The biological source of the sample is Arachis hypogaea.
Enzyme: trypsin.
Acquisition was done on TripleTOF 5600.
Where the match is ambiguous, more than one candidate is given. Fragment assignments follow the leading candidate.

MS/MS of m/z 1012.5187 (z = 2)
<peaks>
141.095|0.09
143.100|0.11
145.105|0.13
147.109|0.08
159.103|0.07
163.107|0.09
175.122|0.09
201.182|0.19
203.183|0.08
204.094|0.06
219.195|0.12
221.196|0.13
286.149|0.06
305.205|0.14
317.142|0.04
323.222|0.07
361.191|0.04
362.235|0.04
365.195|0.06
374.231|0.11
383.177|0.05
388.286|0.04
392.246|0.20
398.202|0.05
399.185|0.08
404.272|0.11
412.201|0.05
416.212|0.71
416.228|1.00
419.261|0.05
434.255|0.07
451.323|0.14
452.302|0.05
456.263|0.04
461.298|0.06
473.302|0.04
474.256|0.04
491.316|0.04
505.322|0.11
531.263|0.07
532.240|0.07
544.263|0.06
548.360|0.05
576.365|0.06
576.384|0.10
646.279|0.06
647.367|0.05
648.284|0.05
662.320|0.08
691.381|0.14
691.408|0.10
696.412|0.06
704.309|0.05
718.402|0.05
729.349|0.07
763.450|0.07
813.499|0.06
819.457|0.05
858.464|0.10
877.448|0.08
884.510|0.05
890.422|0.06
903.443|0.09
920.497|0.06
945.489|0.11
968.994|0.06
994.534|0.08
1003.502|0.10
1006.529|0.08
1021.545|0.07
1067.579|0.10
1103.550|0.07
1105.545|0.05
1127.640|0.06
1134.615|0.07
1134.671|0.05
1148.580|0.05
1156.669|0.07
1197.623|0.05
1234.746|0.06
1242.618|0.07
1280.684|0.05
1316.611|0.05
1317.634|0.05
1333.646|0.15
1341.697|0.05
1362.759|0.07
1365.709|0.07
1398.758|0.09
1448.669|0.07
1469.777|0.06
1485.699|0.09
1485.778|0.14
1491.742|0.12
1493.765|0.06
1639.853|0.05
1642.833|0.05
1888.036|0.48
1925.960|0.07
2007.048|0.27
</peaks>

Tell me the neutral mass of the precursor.
It comes to 2023.023 Da, via (m/z − 1.00728) × 2.

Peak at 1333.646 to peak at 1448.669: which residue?
That is a gap of 115.023, so it matches aspartate (D) (residue mass 115.027).

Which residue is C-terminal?
Arginine (R).

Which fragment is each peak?
175.122 y1+; 392.246 b1+; 416.228 y4+; 505.322 b2+; 544.263 y10-NH3++; 576.365 b3+; 691.381 b4+; 819.457 b5+; 920.497 b6+; 1003.502 y9+; 1021.545 b7+; 1134.615 b8+; 1316.611 y12-NH3+; 1333.646 y12+; 1362.759 b10+; 1448.669 y13+; 1493.765 b11+

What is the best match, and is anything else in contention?
[iTRAQ8plex]-SIADQTTLVEMDPGSR
Match confidence: 0.99

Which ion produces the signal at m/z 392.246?
m/z 392.246 corresponds to b1+, i.e. the first residue (S), charge 1+.

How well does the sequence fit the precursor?
The error is +1.5 ppm relative to the theoretical m/z of 1012.5172.

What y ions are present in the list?
y1, y4, y9, y12 and y13.

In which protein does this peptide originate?
Peroxidase (Ahy_A03g015616, A0A445E0U7), residues 233 to 248.